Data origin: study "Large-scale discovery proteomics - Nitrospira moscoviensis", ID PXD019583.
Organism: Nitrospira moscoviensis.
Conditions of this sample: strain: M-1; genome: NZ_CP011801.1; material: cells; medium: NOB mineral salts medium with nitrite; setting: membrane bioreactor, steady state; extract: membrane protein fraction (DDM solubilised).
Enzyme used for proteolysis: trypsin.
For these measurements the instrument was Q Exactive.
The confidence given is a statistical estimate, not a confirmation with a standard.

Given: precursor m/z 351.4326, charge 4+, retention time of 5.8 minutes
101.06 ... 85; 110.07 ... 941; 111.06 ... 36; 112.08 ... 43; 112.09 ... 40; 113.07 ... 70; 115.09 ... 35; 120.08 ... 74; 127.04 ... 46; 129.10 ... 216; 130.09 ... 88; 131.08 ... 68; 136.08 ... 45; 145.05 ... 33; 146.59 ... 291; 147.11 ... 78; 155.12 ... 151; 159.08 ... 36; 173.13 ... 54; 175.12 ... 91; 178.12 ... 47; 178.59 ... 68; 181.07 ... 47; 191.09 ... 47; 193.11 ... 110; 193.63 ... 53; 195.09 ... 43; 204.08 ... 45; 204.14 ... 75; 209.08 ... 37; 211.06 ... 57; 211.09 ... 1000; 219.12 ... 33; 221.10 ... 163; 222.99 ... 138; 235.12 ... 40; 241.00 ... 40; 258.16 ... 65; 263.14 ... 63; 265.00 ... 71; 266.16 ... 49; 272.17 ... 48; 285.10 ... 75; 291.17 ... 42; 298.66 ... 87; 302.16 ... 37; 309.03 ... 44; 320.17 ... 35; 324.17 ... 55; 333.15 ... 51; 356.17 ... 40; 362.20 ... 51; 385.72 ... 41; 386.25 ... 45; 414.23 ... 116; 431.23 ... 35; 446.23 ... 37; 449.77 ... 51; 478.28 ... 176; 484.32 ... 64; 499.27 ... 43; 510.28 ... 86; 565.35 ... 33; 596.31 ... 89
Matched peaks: 147.11 [y1], 510.28 [y8++], 285.10 [b2], 356.17 [b6++], 129.10 [y1-H2O], 130.09 [y1-NH3], 386.25 [y3-CH4SO], 478.28 [y8-CH4SO++], 221.10 [b2-CH4SO], 320.17 [b3-CH4SO], 110.07 [immonium H], 112.09 [immonium R-NH3]
Best candidate: HM[+15.9949]VGNRIEM[+15.9949]RK
P(correct): 0.99
PTMs: oxidation on M2 and oxidation on M9
Calculated mass: 1401.6969 Da
Protein: Alginate export domain-containing protein (NITMOv2_4425, A0A0K2GIM6)
Location: 344-354
Measured neutral mass: 1401.701 Da
Residues the ladder does not order: H1-M2, G4-R6, I7-R10